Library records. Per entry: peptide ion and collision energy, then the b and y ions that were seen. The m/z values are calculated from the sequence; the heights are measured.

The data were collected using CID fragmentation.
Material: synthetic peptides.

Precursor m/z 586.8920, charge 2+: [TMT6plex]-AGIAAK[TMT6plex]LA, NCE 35
301.207  0.140 [b1+]
358.229  0.180 [b2+]
471.313  0.390 [b3+]
485.826  1.000 [b6++]
542.350  0.730 [b4+]
560.397  0.130 [y3+]
613.387  0.140 [b5+]
631.434  0.230 [y4+]
702.471  0.440 [y5+]
815.555  0.100 [y6+]
872.577  0.290 [y7+]

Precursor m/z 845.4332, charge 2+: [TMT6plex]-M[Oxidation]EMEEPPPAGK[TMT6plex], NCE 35
376.276  0.030 [y1+]
377.206  0.020 [b1+]
433.297  0.060 [y2+]
462.771  0.010 [y7++]
506.248  0.020 [b2+]
601.387  0.100 [y4+]
637.289  0.030 [b3+]
698.440  0.130 [y5+]
766.331  0.120 [b4+]
795.493  1.000 [y6+]
895.374  0.470 [b5+]
924.535  0.070 [y7+]
992.427  0.050 [b6+]
1053.578  0.040 [y8+]
1184.618  0.040 [y9+]
1257.569  0.020 [b9+]
1313.661  0.010 [y10+]

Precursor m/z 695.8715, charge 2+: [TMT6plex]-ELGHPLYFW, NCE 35
333.692  0.090 [b4++]
352.166  0.050 [y2+]
359.213  0.020 [b1+]
382.219  0.070 [b5++]
438.761  0.420 [b6++]
472.297  0.020 [b2+]
515.229  0.030 [y3+]
516.769  0.010 [y8++]
520.292  1.000 [b7++]
529.318  0.070 [b3+]
593.827  0.690 [b8++]
666.377  0.500 [b4+]
725.366  0.220 [y5+]
876.514  0.150 [b6+]
1032.530  0.010 [y8+]
1039.577  0.080 [b7+]

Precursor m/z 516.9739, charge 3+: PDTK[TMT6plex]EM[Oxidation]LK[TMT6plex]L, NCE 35
213.087  0.096 [b2+]
314.135  0.110 [b3+]
336.200  0.178 [b4++]
375.243  0.027 [y4++]
400.721  0.356 [b5++]
439.765  0.041 [y5++]
474.239  0.384 [b6++]
489.360  1.000 [y2+]
530.781  0.110 [b7++]
602.444  0.438 [y3+]
618.393  0.192 [y6++]
668.917  0.164 [y7++]
671.393  0.123 [b4+]
726.431  0.178 [y8++]
749.479  0.137 [y4+]
800.435  0.055 [b5+]
878.522  0.082 [y5+]

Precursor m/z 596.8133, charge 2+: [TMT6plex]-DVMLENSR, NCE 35
175.119  0.060 [y1+]
253.122  0.010 [y4++]
262.151  0.050 [y2+]
345.197  0.530 [b1+]
376.194  0.530 [y3+]
444.266  0.230 [b2+]
505.237  0.090 [y4+]
575.306  0.590 [b3+]
618.321  0.140 [y5+]
688.390  0.540 [b4+]
749.361  0.330 [y6+]
817.433  1.000 [b5+]
848.429  0.590 [y7+]
931.476  0.280 [b6+]
1018.508  0.190 [b7+]

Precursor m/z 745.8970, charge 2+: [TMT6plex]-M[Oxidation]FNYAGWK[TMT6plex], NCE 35
376.276  0.810 [y1+]
377.206  0.400 [b1+]
427.242  0.020 [y5++]
484.264  0.020 [y6++]
524.274  0.180 [b2+]
557.798  0.040 [y7++]
562.355  0.280 [y2+]
619.377  1.000 [y3+]
638.317  0.270 [b3+]
690.414  0.890 [y4+]
801.380  0.690 [b4+]
853.477  0.510 [y5+]
872.417  0.410 [b5+]
929.439  0.170 [b6+]
967.520  0.510 [y6+]
1114.588  0.760 [y7+]
1115.518  0.650 [b7+]

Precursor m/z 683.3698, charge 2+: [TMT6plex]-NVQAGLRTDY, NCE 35
344.213  0.040 [b1+]
443.282  0.030 [b2+]
484.796  0.100 [b7++]
535.319  0.020 [b8++]
571.340  0.070 [b3+]
592.833  1.000 [b9++]
642.377  0.040 [b4+]
699.399  0.040 [b5+]
724.362  0.020 [y6+]
795.400  0.030 [y7+]
812.483  0.040 [b6+]
923.458  0.030 [y8+]
1022.527  0.030 [y9+]